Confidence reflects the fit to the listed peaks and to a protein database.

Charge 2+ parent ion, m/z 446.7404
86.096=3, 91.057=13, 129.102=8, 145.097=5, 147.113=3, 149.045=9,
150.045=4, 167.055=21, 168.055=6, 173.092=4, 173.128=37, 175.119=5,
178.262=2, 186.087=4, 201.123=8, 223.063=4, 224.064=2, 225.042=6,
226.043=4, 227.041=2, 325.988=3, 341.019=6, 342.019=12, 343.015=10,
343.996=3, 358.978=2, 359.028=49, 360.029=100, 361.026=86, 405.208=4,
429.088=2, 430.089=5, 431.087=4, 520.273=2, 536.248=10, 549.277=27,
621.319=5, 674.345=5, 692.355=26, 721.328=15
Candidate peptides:
1. SIATNTGTK [confident, 99%]
PTMs: none | Share of listed intensity explained: 19% | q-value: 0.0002 | Measured neutral mass: 891.466 Da
Identified fragments: {"173.128": "a2", "692.355": "y7", "201.123": "b2", "129.102": "y1-H2O", "674.345": "y7-H2O", "621.319": "y6", "86.096": "imm(L/I)", "147.113": "y1", "520.273": "y5"}

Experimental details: The sample: organism: Saccharomyces cerevisiae. Enzymatic digestion was performed using trypsin. Fragment ions were generated by HCD.